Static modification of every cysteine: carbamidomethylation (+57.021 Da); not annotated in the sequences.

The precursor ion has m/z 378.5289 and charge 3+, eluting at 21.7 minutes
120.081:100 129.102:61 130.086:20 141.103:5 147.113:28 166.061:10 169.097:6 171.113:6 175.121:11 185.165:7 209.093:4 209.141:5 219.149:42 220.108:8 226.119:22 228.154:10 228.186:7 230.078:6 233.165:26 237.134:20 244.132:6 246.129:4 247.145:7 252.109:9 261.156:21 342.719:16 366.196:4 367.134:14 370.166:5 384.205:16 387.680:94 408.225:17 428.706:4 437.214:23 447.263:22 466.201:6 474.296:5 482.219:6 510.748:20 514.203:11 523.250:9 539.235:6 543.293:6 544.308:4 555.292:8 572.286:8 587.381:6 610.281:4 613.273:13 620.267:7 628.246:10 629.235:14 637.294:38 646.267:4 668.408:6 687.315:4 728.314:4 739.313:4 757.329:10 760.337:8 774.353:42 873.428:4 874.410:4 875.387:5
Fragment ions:
147.113: y1 +K
408.225: y3 +FN
523.250: y4 +D
637.294: y5 +N
774.353: y6 +H
387.680: y6++
510.748: y8++ +FV
873.428: b7
437.214: b7++
129.102: y1-H2O
130.086: y1-NH3
244.132: y2-NH3
620.267: y5-NH3
757.329: y6-NH3
428.706: b7-NH3++
233.165: a2
209.141: int VH-CO
219.149: int FV-CO
230.078: int ND
237.134: int VH
247.145: int FV
252.109: int HN
367.134: int HND
384.205: int FVH
466.201: int VHND
514.203: int HNDF
120.081: immonium F
Peptide candidates:
#1 LFVHNDFNK	99%
Mods: none
Elemental formula: C53H76N14O14
Calculated monoisotopic mass: 1132.5665 Da
Bonds covered: 7 of 8
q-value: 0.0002

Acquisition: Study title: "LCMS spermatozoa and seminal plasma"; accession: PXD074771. Sample origin: Equus caballus. Paired proteomic comparison of seminal plasma and spermatozoa fractions obtained from the same ejaculates of adult stallions. The aim is to compare abundance-based functional specialization between the two semen compartments. Digestion enzyme: trypsin. Fragment spectra were generated by HCD and measured on Q Exactive HF.